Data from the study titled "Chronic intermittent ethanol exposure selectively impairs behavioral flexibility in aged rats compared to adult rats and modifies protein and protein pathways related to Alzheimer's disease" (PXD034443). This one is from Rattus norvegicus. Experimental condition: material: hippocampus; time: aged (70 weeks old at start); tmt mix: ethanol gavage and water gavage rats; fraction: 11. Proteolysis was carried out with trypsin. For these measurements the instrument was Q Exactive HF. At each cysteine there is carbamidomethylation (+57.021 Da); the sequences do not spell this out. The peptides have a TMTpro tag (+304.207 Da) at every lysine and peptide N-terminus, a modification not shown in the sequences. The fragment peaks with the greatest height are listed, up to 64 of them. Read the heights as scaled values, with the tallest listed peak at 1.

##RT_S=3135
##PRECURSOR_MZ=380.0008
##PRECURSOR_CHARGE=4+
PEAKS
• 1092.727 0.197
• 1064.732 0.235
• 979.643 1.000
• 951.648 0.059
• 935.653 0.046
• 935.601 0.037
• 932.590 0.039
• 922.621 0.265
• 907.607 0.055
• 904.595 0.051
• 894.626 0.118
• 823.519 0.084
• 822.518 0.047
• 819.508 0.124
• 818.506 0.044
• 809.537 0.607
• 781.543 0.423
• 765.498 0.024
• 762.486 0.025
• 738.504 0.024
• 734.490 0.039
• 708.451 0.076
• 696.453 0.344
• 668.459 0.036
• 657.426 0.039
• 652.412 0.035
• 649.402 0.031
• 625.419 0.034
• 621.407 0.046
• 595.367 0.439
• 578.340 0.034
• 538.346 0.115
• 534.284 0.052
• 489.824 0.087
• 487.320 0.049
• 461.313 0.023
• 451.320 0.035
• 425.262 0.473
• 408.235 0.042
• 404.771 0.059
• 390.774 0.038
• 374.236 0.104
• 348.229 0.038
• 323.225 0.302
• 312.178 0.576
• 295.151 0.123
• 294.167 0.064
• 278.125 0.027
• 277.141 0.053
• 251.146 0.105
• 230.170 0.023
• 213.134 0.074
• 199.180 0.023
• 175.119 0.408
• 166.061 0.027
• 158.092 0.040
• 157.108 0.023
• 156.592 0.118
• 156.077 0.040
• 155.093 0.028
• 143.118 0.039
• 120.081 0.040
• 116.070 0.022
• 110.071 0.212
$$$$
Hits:
1) EKLLLHR (more likely than not)
Precursor neutral mass: 1515.974 Da
Explained peaks: 110.071 imm H; 156.592 y2^2+; 157.108 y1-18; 158.092 y1-17; 175.119 y1; 213.134 y3^2+; 294.167 y2-18; 295.151 y2-17; 312.178 y2; 408.235 y3-17; 425.262 y3; 538.346 y4; 951.648 a3; 979.643 b3; 1064.732 a4; 1092.727 b4